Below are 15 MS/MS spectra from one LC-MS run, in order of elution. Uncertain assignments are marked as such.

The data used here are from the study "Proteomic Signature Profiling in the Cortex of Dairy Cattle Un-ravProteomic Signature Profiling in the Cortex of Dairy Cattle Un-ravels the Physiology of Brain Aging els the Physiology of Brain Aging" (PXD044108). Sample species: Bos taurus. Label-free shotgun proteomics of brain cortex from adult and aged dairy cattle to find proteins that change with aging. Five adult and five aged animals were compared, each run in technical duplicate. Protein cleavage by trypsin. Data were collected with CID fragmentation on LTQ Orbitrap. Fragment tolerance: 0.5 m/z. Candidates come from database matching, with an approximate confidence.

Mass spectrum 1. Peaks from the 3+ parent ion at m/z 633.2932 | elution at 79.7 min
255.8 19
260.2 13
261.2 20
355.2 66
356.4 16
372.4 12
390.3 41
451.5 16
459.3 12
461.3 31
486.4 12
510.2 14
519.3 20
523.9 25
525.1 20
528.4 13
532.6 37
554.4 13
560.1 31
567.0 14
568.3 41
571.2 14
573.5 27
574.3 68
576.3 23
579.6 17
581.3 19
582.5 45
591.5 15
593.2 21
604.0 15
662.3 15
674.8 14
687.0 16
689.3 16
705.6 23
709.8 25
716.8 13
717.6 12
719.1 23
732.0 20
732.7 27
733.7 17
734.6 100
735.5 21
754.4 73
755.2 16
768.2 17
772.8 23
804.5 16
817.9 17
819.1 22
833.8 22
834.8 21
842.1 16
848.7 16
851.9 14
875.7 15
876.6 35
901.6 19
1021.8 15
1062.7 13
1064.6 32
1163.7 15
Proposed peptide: VDKNDEAEYVC[Carbamidomethyl]IAENK via the M+1 peak (confidence 99%)
Fragment matches: 261.2 y2; 372.4 y3-H2O; 390.3 y3; 451.5 b8^2+; 461.3 y4; 532.6 b9^2+; 554.4 b5-H2O or y9-H2O^2+; 573.5 b10-H2O^2+; 574.3 y5; 582.5 b10^2+; 662.3 b11^2+; 719.1 b12^2+; 734.6 y6; 735.5 y6 M+1; 754.4 b13^2+; 819.1 b14^2+; 833.8 y7 or y14-NH3^2+; 842.1 y14^2+; 901.6 b8; 1064.6 b9; 1163.7 b10

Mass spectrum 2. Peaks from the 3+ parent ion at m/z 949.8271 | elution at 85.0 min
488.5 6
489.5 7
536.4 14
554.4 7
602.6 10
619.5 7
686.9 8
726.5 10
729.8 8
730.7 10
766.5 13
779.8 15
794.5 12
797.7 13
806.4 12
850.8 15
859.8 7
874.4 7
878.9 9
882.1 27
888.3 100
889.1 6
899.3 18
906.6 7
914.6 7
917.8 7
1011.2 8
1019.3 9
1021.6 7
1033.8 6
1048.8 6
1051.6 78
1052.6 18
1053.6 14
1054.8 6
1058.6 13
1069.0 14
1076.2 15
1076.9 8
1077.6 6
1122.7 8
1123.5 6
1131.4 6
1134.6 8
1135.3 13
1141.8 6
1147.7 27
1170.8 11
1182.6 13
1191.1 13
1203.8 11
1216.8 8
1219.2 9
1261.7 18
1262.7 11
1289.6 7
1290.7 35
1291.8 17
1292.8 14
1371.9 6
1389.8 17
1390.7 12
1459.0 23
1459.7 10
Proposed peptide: ADPALLNN[Deamidated]HSNLKPAPAAPSTPDAAPAPK (confidence 45%) or ADPALLN[Deamidated]NHSNLKPAPAAPSTPDAAPAPK (confidence 25%) or ADPALLNNHSN[Deamidated]LKPAPAAPSTPDAAPAPK (confidence 15%) or none of these (confidence 15%)
The doubt is over which residue is modified.
Fragment matches (top candidate): 536.4 y6-H2O; 554.4 y6; 729.8 y16^2+; 766.5 y8; 779.8 b15^2+; 850.8 y18^2+; 888.3 y27^3+; 899.3 b18^2+; 1051.6 y11; 1052.6 y11 M+1; 1122.7 y12; 1147.7 b23^2+; 1191.1 y24^2+; 1261.7 b12; 1262.7 b12 M+1; 1290.7 y14; 1291.8 y14 M+1; 1389.8 b13; 1390.7 b13 M+1; 1459.0 y16

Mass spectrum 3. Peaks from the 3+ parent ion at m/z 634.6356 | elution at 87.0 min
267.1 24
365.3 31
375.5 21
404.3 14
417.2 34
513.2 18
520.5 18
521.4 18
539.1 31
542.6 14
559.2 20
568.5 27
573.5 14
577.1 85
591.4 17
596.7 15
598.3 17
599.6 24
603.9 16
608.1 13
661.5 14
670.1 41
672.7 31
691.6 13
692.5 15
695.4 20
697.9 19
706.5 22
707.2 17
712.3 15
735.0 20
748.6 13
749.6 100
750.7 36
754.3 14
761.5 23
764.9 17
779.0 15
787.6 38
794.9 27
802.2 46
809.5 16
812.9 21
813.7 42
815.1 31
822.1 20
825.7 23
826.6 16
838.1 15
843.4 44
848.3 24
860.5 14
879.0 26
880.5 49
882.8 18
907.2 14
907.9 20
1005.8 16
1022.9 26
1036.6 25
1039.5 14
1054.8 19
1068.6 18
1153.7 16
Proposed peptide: AAVN[Deamidated]GYSSSDTVGAGFAQAK (confidence 65%) or none of these (confidence 35%)
Fragment matches: 417.2 y4; 559.2 b6-H2O; 577.1 b6 or b12^2+; 670.1 b15^2+; 749.6 y8; 750.7 y8 M+1; 779.0 b17^2+; 838.1 b9; 843.4 b18^2+; 848.3 y9; 880.5 y18^2+

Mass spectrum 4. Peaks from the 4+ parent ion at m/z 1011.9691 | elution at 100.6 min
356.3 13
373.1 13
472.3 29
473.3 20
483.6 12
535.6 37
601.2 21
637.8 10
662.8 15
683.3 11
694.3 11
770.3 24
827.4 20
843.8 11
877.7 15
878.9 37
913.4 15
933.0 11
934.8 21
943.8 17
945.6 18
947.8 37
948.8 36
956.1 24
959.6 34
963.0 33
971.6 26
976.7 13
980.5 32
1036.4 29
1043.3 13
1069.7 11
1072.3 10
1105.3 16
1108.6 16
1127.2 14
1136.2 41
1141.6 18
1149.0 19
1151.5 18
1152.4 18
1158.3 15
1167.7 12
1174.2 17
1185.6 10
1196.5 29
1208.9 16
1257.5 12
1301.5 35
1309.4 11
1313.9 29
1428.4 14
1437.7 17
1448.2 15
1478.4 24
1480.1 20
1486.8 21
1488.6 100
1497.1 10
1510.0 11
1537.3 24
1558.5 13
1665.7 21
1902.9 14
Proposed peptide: ETEVIKGPAESPDEGITTTEGEGEC[Carbamidomethyl]EQTPEELEPVEK via the M+1 peak (confidence 90%)
Fragment matches: 472.3 y4; 535.6 y9^2+; 601.2 y5; 683.3 b6-NH3; 770.3 b15^2+; 877.7 b17^2+; 980.5 y17^2+; 1043.3 b20^2+; 1069.7 y9; 1127.2 b22-H2O^2+; 1136.2 b22^2+; 1141.6 b11; 1158.3 y32^3+; 1196.5 y21^2+; 1309.4 b25^2+; 1437.7 b27^2+; 1486.8 y27-H2O^2+; 1488.6 b28^2+; 1665.7 b31^2+; 1902.9 y16

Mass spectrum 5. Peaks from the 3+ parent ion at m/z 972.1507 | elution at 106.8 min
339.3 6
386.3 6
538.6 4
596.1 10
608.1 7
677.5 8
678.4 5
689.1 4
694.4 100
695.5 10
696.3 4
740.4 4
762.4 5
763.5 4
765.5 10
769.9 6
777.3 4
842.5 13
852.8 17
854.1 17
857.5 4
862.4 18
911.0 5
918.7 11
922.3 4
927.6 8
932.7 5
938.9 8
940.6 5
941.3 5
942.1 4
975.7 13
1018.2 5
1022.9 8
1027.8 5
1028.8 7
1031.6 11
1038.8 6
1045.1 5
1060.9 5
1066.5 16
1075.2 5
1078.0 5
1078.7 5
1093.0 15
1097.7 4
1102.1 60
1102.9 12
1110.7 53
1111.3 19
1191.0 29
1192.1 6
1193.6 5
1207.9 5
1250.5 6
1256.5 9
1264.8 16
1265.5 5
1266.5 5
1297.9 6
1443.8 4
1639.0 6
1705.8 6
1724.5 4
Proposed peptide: ANGNPKPTVQWMVNGEPLQSAPPNPNR via the M+1 peak (confidence 70%) or ANGNPKPTVQWMVN[Deamidated]GEPLQSAPPNPNR (confidence 10%) or none of these (confidence 20%)
A deamidated peptide is hard to tell from a heavier isotope of the unmodified one.
Fragment matches (top candidate): 339.3 b4-H2O; 386.3 y3; 596.1 y11^2+; 677.5 y6-NH3; 689.1 y13^2+; 694.4 y6; 695.5 y6 M+1; 765.5 y7; 769.9 b14^2+; 852.8 y8; 862.4 b16^2+ or b9-NH3; 1018.2 y18^2+; 1031.6 b19^2+; 1066.5 b20-H2O^2+; 1075.2 b20^2+; 1110.7 b21^2+; 1191.0 y11; 1192.1 y11 M+1; 1207.9 b23^2+; 1264.8 b24^2+

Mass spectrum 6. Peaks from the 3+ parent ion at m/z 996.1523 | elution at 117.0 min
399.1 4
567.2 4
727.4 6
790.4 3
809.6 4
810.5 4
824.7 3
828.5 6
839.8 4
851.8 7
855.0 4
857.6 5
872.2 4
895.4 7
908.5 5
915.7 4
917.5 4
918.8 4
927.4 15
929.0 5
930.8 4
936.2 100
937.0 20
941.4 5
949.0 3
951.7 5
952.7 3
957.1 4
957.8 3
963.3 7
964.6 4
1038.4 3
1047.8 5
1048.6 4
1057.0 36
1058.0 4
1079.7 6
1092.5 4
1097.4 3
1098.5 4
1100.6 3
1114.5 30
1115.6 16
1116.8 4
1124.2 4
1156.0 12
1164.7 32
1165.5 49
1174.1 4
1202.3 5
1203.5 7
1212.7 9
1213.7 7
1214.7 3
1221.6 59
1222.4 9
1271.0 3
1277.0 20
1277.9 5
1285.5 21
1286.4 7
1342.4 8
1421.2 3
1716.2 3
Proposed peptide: SDTLQITDLGAPGVREEFVETC[Carbamidomethyl]PGEHK via the M+1 peak (confidence 98%)
Fragment matches: 727.4 y6; 809.6 y13^2+; 810.5 y7-H2O; 828.5 y7; 927.4 y16-NH3^2+ or y16-H2O^2+; 936.2 y16^2+; 1038.4 y9-H2O; 1057.0 y19^2+; 1079.7 b20^2+; 1098.5 b11-NH3; 1114.5 y20^2+; 1156.0 y21-NH3^2+ or y21-H2O^2+; 1164.7 y21^2+; 1212.7 b12; 1213.7 b12 M+1; 1221.6 y22^2+; 1285.5 y23^2+

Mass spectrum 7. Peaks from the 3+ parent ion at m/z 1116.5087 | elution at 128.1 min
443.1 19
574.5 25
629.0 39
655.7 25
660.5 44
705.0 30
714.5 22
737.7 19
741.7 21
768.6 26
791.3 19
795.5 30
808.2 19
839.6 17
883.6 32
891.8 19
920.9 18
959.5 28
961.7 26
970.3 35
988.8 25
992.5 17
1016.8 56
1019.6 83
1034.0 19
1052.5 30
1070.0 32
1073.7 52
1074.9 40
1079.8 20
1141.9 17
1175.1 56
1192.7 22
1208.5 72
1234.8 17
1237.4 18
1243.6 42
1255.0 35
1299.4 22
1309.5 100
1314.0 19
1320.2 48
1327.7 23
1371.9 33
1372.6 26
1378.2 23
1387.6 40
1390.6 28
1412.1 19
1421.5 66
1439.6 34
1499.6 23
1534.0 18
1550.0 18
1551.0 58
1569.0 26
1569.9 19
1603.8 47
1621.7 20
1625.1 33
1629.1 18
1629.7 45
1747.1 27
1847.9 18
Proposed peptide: MQDLPEESALEQQEYFVTTPGTEMSETQK via the M+1 peak (confidence 90%)
Fragment matches: 705.0 y13^2+; 714.5 b6; 970.3 b16^2+; 988.8 y17^2+; 992.5 y9-H2O; 1019.6 b17^2+; 1052.5 y18^2+; 1070.0 b18^2+; 1208.5 y11; 1243.6 b11; 1309.5 y12; 1372.6 y24-H2O^2+; 1378.2 b24^2+; 1390.6 y13-H2O; 1499.6 b13; 1847.9 y16

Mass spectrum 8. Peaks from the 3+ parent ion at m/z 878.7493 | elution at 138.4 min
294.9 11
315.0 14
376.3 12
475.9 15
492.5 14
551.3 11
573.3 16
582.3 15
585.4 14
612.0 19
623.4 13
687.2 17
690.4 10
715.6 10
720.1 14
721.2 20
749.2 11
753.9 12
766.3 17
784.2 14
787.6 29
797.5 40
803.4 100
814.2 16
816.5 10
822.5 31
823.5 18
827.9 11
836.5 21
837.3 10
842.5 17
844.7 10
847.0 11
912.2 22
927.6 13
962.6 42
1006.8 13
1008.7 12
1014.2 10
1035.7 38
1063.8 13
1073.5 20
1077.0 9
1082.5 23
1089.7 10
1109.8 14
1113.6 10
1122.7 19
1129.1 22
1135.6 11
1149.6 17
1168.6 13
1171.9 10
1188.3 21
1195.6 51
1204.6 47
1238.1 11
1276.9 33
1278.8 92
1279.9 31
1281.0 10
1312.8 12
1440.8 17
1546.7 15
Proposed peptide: LLPFHLQLFQNN[Deamidated]C[Carbamidomethyl]GESDQDTEK (confidence 40%) or LLPFHLQLFQN[Deamidated]NC[Carbamidomethyl]GESDQDTEK (confidence 40%) or LLPFHLQLFQ[Deamidated]NNC[Carbamidomethyl]GESDQDTEK (confidence 15%)
The doubt is over which residue is modified.
Fragment matches (top candidate): 690.4 y12-H2O^2+; 803.4 y20^3+; 814.2 b13^2+; 822.5 y7; 823.5 y7 M+1; 842.5 b14^2+; 962.6 b8; 1014.2 y17^2+; 1082.5 y18^2+; 1109.8 b9; 1168.6 y10; 1195.6 y20-H2O^2+; 1204.6 y20^2+

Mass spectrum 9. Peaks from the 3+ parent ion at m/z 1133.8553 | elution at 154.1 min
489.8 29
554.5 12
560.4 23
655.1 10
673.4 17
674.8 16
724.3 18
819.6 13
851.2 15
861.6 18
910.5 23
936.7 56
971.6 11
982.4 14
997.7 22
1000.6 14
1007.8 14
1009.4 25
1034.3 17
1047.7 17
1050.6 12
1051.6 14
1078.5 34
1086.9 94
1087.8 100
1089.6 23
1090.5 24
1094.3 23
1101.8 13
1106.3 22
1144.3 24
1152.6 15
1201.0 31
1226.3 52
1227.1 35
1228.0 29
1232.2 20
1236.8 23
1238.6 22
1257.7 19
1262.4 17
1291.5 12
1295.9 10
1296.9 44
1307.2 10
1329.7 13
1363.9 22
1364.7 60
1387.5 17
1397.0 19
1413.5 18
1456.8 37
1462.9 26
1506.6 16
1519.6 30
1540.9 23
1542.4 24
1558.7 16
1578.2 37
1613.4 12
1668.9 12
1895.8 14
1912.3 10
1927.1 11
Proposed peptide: VTEMLVNVLN[Deamidated]IC[Carbamidomethyl]SDDELGSEEDGFDGATAAAR (confidence 65%) or VTEMLVN[Deamidated]VLNIC[Carbamidomethyl]SDDELGSEEDGFDGATAAAR (confidence 10%) or none of these (confidence 25%)
The doubt is over which residue is modified.
Fragment matches (top candidate): 560.4 y6; 673.4 b6; 861.6 y9-H2O; 936.7 y10; 1051.6 y11; 1086.9 y21^2+; 1101.8 b20-H2O^2+; 1201.0 y23^2+; 1257.7 y24^2+; 1307.2 y25^2+; 1397.0 y14; 1542.4 b29^2+; 1613.4 b31^2+

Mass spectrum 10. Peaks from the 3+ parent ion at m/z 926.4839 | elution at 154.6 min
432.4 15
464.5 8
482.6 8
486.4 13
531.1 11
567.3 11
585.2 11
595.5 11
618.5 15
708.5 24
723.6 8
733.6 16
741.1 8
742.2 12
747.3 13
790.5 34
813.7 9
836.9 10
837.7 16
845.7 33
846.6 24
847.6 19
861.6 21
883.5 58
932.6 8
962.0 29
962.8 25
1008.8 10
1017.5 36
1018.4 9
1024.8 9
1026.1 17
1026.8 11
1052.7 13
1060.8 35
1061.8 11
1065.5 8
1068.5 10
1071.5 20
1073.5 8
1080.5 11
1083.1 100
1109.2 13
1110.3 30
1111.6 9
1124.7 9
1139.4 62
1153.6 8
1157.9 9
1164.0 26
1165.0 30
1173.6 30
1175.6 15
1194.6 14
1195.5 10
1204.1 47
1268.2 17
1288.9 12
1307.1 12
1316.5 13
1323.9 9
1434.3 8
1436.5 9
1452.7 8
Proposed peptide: ELKELLQ[Deamidated]TELSGFLDAQKDADAVDK (confidence 90%)
Fragment matches: 432.4 y4; 531.1 y10^2+; 595.5 b5-H2O; 618.5 y6; 733.6 y7; 747.3 y14^2+; 790.5 y15^2+; 837.7 b7-H2O; 861.6 y8; 962.0 y18^2+; 1026.8 y19^2+; 1060.8 y10; 1061.8 y10 M+1; 1083.1 y20^2+; 1139.4 y21^2+; 1165.0 b21-H2O^2+; 1175.6 y11; 1204.1 y22^2+; 1268.2 y23^2+; 1288.9 y12

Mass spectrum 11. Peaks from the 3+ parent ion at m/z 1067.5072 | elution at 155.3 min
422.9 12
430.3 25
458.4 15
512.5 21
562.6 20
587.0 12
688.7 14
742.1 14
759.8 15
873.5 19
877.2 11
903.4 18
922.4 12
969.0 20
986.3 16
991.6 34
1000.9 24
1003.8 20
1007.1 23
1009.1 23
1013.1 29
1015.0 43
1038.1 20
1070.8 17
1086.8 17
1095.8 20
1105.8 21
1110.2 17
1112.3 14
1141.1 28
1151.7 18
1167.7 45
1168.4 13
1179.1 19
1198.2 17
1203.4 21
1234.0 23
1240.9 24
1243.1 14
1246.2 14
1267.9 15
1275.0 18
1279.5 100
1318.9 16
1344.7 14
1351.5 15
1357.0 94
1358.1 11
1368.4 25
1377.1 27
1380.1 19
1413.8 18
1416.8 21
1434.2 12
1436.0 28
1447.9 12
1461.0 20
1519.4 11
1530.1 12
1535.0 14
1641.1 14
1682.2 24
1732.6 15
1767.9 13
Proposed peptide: FMNC[Carbamidomethyl]GQTC[Carbamidomethyl]IAPDYVLC[Carbamidomethyl]EPSLQDLIVQK via the M+1 peak (confidence 45%) or none of these (confidence 55%)
Fragment matches: 903.4 y15^2+; 1009.1 y17^2+; 1112.3 b9; 1179.1 b20^2+; 1234.0 b21-H2O^2+; 1243.1 b21^2+; 1357.0 b23^2+; 1413.8 b24^2+

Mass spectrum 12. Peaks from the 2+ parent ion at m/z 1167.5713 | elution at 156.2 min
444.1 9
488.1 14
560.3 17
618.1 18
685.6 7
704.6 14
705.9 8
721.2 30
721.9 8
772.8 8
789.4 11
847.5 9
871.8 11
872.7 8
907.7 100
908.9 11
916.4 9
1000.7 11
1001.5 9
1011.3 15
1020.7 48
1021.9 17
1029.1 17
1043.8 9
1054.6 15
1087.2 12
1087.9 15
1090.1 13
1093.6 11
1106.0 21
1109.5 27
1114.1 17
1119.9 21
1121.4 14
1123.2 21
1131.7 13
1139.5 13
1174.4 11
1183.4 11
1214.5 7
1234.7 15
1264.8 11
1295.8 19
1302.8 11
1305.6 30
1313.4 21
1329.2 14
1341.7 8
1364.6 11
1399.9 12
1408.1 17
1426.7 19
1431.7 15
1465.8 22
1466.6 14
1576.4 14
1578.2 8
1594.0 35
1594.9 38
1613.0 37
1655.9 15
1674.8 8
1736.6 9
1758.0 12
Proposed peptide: YLNDAYQC[Carbamidomethyl]ADVIWQYGLLK via the M+1 peak (confidence 99%)
Fragment matches: 560.3 b5-NH3; 618.1 y10^2+; 704.6 y6-NH3; 721.2 y6; 907.7 y7; 1000.7 a8; 1020.7 y8; 1021.9 y8 M+1; 1029.1 y17^2+; 1119.9 y9; 1214.5 b10; 1234.7 y10; 1305.6 y11; 1426.7 b12; 1465.8 y12; 1466.6 y12 M+1; 1594.0 y13; 1594.9 b13-H2O; 1613.0 b13

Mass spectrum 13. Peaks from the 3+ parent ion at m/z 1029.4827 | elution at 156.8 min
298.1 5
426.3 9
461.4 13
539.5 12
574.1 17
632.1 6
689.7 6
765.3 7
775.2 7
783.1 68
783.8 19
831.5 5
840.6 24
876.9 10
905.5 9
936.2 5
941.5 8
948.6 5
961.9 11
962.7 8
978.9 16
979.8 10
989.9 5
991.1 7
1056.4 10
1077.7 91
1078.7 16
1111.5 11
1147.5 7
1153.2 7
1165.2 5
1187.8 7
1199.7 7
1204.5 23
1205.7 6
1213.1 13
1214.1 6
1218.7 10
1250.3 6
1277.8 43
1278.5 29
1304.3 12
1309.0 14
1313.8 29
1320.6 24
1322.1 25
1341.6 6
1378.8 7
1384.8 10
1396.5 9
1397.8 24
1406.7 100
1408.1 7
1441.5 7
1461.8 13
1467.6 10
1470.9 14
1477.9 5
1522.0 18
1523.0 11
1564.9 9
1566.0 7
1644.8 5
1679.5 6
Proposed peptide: SFIR[Deamidated]DYPVVSIEDPFDQDDWEAWQK (confidence 55%) or SFIRDYPVVSIEDPFDQDDWEAWQK via the M+1 peak (confidence 20%) or none of these (confidence 25%)
A deamidated peptide is hard to tell from a heavier isotope of the unmodified one.
Fragment matches (top candidate): 461.4 y3; 539.5 y8^2+; 765.3 b6-H2O; 783.1 y12^2+; 831.5 y13-H2O^2+; 840.6 y13^2+; 941.5 b16^2+; 961.9 y15^2+; 1077.7 y8; 1205.7 y9; 1277.8 b21^2+; 1313.8 b22^2+; 1320.6 y10; 1397.8 b23-H2O^2+; 1406.7 b23^2+; 1461.8 b24-H2O^2+; 1467.6 y11; 1470.9 b24^2+; 1564.9 y12; 1566.0 y12 M+1

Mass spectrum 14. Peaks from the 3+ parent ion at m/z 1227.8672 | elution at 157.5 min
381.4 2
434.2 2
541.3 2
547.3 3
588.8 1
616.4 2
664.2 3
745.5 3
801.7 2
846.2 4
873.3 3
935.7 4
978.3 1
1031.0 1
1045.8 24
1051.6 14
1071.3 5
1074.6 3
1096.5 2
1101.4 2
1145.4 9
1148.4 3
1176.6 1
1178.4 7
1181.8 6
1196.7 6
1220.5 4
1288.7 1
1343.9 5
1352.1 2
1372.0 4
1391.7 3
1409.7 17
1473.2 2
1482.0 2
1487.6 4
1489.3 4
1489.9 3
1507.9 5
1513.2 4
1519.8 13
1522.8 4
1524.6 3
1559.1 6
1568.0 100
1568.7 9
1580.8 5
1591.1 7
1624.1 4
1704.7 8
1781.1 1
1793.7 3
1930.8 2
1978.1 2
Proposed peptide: C[Carbamidomethyl]LC[Carbamidomethyl]LPGYGGDLC[Carbamidomethyl]DVGLHFC[Carbamidomethyl]SPGWDAFQGAC[Carbamidomethyl]YK via the M+1 peak (confidence 80%) or C[Carbamidomethyl]LC[Carbamidomethyl]LPGYGGDLC[Carbamidomethyl]DVGLHFC[Carbamidomethyl]SPGWDAFQ[Deamidated]GAC[Carbamidomethyl]YK (confidence 10%)
A deamidated peptide is hard to tell from a heavier isotope of the unmodified one.
Fragment matches (top candidate): 434.2 b3; 541.3 y4; 547.3 b4; 873.3 y7; 1045.8 y28^3+; 1568.0 y28^2+; 1580.8 b14; 1624.1 y29^2+; 1793.7 y15; 1930.8 y16

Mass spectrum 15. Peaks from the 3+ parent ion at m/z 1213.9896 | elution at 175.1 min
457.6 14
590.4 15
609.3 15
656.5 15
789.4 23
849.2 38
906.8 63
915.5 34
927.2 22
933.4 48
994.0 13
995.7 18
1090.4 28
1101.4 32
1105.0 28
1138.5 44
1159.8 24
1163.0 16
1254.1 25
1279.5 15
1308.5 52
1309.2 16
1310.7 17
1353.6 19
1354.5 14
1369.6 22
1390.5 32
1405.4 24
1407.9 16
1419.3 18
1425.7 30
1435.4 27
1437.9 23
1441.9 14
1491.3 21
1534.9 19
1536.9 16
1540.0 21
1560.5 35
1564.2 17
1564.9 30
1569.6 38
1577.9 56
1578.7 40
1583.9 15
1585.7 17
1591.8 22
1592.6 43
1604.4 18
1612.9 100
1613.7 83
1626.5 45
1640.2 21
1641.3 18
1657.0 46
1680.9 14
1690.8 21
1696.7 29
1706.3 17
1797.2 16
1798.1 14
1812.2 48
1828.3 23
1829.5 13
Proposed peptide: LTISPDYAYGATGHPGIIPPNATLIFDVELLKLE via the M+1 peak (confidence 50%) or LTISPDYAYGATGHPGIIPPN[Deamidated]ATLIFDVELLKLE (confidence 15%) or none of these (confidence 35%)
A deamidated peptide is hard to tell from a heavier isotope of the unmodified one.
Fragment matches (top candidate): 609.3 b6-H2O; 849.2 b17-H2O^2+; 906.8 y16^2+; 927.2 y26^3+; 1279.5 y24^2+; 1308.5 y25^2+; 1310.7 b13; 1425.7 y27^2+; 1560.5 b30-H2O^2+; 1564.2 y29^2+; 1569.6 b30^2+; 1583.9 b16-H2O; 1612.9 y30^2+; 1680.9 b32-H2O^2+; 1812.2 y16